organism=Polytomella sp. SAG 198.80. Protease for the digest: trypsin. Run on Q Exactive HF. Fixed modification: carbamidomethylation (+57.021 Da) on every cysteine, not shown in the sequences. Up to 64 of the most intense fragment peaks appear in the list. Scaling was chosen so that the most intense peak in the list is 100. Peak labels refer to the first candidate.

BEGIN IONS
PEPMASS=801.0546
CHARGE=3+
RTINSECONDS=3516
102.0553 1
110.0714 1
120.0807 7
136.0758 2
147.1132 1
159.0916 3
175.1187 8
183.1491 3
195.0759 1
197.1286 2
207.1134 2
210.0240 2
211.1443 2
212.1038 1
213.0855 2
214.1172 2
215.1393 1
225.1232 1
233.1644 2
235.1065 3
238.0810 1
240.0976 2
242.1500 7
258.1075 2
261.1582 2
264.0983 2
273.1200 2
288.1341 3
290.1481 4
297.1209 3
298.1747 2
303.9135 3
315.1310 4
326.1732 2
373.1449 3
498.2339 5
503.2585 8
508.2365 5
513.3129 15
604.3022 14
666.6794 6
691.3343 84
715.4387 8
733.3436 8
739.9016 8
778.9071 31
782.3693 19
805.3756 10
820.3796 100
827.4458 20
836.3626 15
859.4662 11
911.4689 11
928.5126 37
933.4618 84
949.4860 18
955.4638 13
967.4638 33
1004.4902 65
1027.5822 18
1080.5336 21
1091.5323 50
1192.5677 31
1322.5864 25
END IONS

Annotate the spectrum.
y1 175.1187, y2 290.1481, y4 503.2585, y5 604.3022, y6 691.3343, y8 933.4618, y9 1004.4902, y10 1091.5323, y11 1192.5677, b2 235.1065, b7 733.3436, b8 820.3796, b9 967.4638, b10 1080.5336, y2-NH3 273.1200, b3-H2O 288.1341, a2 207.1134, int(NV) 214.1172, int(FI-CO) 233.1644, int(EQ-H2O) 240.0976, int(EQ) 258.1075, int(FI) 261.1582, int(EQG-H2O) 297.1209, int(EQG) 315.1310, immonium E 102.0553, immonium F 120.0807

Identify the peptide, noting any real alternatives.
- FSAEQGLSFIETSALESTNVDR (confidence 99%)